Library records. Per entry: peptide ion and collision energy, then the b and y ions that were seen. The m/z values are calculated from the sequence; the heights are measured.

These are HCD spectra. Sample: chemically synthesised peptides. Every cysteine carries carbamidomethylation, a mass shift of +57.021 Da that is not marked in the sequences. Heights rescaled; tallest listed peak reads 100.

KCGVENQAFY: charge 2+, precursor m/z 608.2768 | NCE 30
182.081,57.0 y1
287.636,2.0 b5²⁺
289.133,5.0 b2
329.150,72.0 y2
344.658,15.0 b6²⁺
408.687,46.0 b7²⁺
444.206,22.0 b8²⁺
445.223,15.0 b4
517.740,1.0 b9²⁺
528.245,3.0 y4
574.265,15.0 b5
688.308,11.0 b6
771.331,2.0 y6
816.367,33.0 b7
887.404,100.0 b8
1034.472,23.0 b9

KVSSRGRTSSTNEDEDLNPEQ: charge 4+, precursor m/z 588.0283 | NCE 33
147.076,72.0 y1
276.119,4.0 y2
373.172,49.0 y3
421.225,1.0 b12³⁺
464.239,3.0 b13³⁺
487.215,2.0 y4
502.582,12.0 b14³⁺
545.596,6.0 b15³⁺
574.313,1.0 b11²⁺
583.938,50.0 b16³⁺
621.633,7.0 b17³⁺
631.334,8.0 b12²⁺
659.647,12.0 b18³⁺
691.998,2.0 b19³⁺
695.855,9.0 b13²⁺
753.369,25.0 b14²⁺
817.890,11.0 b15²⁺
875.404,100.0 b16²⁺
931.946,29.0 b17²⁺
988.967,36.0 b18²⁺

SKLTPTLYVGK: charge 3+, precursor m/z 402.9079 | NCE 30
147.113,24.0 y1
152.105,2.0 y3²⁺
204.134,100.0 y2
216.134,14.0 b2
233.637,6.0 y4²⁺
264.163,4.0 b5²⁺
290.179,2.0 y5²⁺
303.203,65.0 y3
314.687,3.0 b6²⁺
329.218,7.0 b3
371.229,14.0 b7²⁺
389.229,5.0 y7²⁺
430.266,46.0 b4
466.266,76.0 y4
527.319,8.0 b5
579.350,32.0 y5
628.366,16.0 b6
680.398,10.0 y6
741.451,5.0 b7

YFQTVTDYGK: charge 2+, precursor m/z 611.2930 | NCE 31
147.113,63.0 y1
204.134,26.0 y2
311.139,41.0 b2
367.198,50.0 y3
439.198,14.0 b3
456.227,3.0 y8²⁺
482.225,26.0 y4
529.761,6.0 y9²⁺
540.245,6.0 b4
583.272,80.0 y5
682.341,38.0 y6
783.388,100.0 y7
911.447,71.0 y8
1058.515,17.0 y9

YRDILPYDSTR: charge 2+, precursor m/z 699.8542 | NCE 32
175.119,26.0 y1
276.167,3.0 y2
320.172,15.0 b2
363.199,100.0 y3
369.674,2.0 y6²⁺
435.199,23.0 b3
478.226,2.0 y4
548.283,7.0 b4
618.323,9.0 y10²⁺
661.367,46.0 b5
738.342,68.0 y6
851.426,27.0 y7
921.483,7.0 b7
964.510,36.0 y8
1036.510,97.0 b8
1079.537,45.0 y9
1123.542,4.0 b9
1224.589,7.0 b10

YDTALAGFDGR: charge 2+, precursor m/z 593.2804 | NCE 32
175.119,3.0 y1
232.140,47.0 y2
279.098,34.0 b2
347.167,7.0 y3
380.145,19.0 b3
451.182,6.0 b4
454.235,2.0 y9²⁺
494.236,6.0 y4
551.257,66.0 y5
564.266,2.0 b5
622.294,100.0 y6
735.378,65.0 y7
806.416,29.0 y8
907.463,32.0 y9
1022.490,14.0 y10

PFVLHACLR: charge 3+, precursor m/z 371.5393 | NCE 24
175.119,6.0 y1
245.128,12.0 b2
260.139,2.0 y4²⁺
288.203,5.0 y2
297.674,23.0 b5²⁺
328.668,66.0 y5²⁺
333.192,3.0 b6²⁺
344.197,19.0 b3
385.211,45.0 y6²⁺
413.207,2.0 b7²⁺
434.745,38.0 y7²⁺
448.234,26.0 y3
457.281,10.0 b4
508.279,100.0 y8²⁺
519.271,74.0 y4
594.340,2.0 b5
656.330,40.0 y5
769.414,28.0 y6